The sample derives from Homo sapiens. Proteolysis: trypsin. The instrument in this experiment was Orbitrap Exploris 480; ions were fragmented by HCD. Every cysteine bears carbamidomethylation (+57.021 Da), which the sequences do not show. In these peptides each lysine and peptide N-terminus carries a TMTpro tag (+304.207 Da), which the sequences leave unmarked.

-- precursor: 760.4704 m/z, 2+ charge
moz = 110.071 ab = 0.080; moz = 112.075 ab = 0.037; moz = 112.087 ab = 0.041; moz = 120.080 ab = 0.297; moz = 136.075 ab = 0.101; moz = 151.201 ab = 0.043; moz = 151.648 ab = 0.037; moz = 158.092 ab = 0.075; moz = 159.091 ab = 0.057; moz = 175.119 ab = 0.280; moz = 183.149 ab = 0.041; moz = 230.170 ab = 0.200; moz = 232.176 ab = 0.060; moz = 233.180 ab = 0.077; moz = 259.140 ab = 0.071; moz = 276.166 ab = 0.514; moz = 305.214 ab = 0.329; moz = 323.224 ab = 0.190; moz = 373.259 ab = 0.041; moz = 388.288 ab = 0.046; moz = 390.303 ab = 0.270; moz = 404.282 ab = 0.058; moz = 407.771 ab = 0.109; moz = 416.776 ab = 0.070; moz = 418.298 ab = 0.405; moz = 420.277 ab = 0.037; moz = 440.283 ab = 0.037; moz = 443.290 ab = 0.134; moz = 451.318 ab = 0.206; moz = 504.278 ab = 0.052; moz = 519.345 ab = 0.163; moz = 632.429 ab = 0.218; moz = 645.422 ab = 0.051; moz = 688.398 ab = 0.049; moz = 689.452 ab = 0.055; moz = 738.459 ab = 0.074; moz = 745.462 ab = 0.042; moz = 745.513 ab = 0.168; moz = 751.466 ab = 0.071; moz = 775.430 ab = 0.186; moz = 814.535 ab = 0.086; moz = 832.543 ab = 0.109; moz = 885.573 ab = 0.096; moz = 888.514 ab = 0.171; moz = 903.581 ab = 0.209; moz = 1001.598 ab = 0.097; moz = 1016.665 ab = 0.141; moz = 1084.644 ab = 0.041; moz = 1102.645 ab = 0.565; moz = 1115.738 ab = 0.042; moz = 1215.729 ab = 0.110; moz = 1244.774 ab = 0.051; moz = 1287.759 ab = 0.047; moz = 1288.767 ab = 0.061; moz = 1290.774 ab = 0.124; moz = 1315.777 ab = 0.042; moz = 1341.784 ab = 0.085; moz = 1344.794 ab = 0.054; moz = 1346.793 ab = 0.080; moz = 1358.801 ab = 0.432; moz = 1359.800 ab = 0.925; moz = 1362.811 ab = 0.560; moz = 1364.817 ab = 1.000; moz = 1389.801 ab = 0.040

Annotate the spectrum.
1102.645 = y10; 276.166 = y2; 418.298 = b1; 305.214 = whole tag; 175.119 = y1; 390.303 = a1; 632.429 = b3; 903.581 = b6; 775.430 = y7; 888.514 = y8; 745.513 = b4; 519.345 = b2; 1016.665 = b7; 832.543 = b5; 1001.598 = y9; 885.573 = b6-H2O; 814.535 = b5-H2O; 158.092 = y1-NH3; 751.466 = precursor-H2O++; 259.140 = y2-NH3; 504.278 = y4; 1244.774 = b9; 688.398 = y6; 1115.738 = b8; 1084.644 = y10-H2O; 112.087 = immonium R-NH3

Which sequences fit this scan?
1) ITLLSALVETR, very strong, 99%

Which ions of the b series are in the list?
b1, b2, b3, b4, b5, b6, b7, b8 and b9.

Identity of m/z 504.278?
The signal at m/z 504.278 is annotated y4: the last 4 residues (VETR), charge 1+.